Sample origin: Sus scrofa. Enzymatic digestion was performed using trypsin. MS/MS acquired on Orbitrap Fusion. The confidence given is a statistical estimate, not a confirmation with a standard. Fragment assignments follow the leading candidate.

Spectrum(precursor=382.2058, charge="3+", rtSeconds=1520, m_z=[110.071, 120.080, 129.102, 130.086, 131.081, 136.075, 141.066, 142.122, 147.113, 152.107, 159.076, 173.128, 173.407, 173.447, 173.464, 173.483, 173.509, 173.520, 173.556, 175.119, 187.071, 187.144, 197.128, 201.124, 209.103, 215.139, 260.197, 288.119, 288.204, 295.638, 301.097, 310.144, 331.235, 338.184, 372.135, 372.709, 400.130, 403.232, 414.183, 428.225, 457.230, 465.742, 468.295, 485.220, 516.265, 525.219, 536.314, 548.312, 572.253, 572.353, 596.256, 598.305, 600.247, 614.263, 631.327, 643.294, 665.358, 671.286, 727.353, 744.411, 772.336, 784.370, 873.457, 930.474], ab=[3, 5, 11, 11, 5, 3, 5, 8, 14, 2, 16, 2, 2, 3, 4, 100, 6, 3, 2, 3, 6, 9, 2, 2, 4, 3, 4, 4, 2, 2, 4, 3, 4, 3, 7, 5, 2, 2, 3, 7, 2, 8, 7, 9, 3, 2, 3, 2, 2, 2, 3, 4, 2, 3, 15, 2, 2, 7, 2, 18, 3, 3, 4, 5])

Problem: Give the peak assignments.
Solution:
y1 +K: 147.113
y2 +L: 260.197
y3 +A: 331.235
y4 +H: 468.295
y5 +M[+31.9898]: 631.327
y6 +I: 744.411
y6^2+: 372.709
y7 +E: 873.457
y8 +G: 930.474
y8^2+: 465.742
y9^2+ +T: 516.265
b2 +IT: 215.139
y1-H2O: 129.102
y1-NH3: 130.086
y7-H2O^2+: 428.225
y8-NH3^2+: 457.230
b2-H2O: 197.128
a2: 187.144
internal TGE: 288.119
internal M[+31.9898]HA: 372.135
internal IM[+31.9898]H: 414.183
internal IM[+31.9898]HA: 485.220
imm(H): 110.071

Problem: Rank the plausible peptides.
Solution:
- ITGEIM[+31.9898]HALK [0.90]

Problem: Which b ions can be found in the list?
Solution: b2.

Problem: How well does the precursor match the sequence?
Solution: The mass error is -0.2 ppm, as the calculated m/z is 382.2059.

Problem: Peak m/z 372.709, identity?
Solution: The peak at m/z 372.709 comes from y6^2+, that is, the last 6 residues (IMHALK), charge 2+.

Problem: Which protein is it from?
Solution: PDZ and LIM domain protein 7 (PDLIM7, A0A4X1SDF2), residues 458 to 467; it is shared, with other genes numbering 3.